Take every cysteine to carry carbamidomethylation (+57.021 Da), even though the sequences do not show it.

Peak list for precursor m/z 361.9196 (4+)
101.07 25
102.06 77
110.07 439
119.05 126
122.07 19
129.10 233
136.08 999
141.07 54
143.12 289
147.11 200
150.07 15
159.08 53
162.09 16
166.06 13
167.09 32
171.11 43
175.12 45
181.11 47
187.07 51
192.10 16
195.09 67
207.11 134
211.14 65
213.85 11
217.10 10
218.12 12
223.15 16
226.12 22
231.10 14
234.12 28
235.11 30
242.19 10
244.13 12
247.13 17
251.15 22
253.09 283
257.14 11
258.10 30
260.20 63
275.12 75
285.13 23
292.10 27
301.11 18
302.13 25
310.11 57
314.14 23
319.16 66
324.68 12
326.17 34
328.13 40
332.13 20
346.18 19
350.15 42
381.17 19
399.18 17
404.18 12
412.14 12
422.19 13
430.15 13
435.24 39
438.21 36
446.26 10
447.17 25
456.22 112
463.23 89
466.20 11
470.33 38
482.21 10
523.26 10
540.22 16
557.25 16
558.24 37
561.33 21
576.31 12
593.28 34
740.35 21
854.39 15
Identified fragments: {"147.11": "y1 +K", "319.16": "y3 +GD", "456.22": "y4 +H", "593.28": "y5 +H", "740.35": "y6 +F", "854.39": "y7 +N", "171.11": "b2 +AV", "129.10": "y1-H2O", "244.13": "y2-H2O", "302.13": "y3-NH3", "438.21": "y4-H2O", "143.12": "a2", "159.08": "internal-GE-CO", "167.09": "internal-HG-CO", "187.07": "internal-GE", "195.09": "internal-HG", "207.11": "internal-YA-CO", "235.11": "internal-YA", "247.13": "internal-HH-CO", "257.14": "internal-FH-CO", "275.12": "internal-HH", "285.13": "internal-FH", "301.11": "internal-GEN", "310.11": "internal-HGD", "399.18": "internal-NFH", "422.19": "internal-FHH", "447.17": "internal-HHGD", "102.06": "imm. E", "110.07": "imm. H", "136.08": "imm. Y"}
Best candidate: AVYAGENFHHGDK
ID confidence: confident
Close rivals: n/a
Elemental formula: C64H89N19O20; Calculated monoisotopic mass: 1443.6531 Da; Mass error: -2.6 ppm; Cleavages seen: 7 of 12; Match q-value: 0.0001; Protein: Enolase 2 (ENO2, P00925); Protein positions: 424-436; Protein's organism: Saccharomyces cerevisiae; Observed mass: 1443.649 Da

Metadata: The sample is from Saccharomyces cerevisiae. Recorded for this sample: medium: YPD. The digest was prepared with trypsin. Acquired on Q Exactive HF.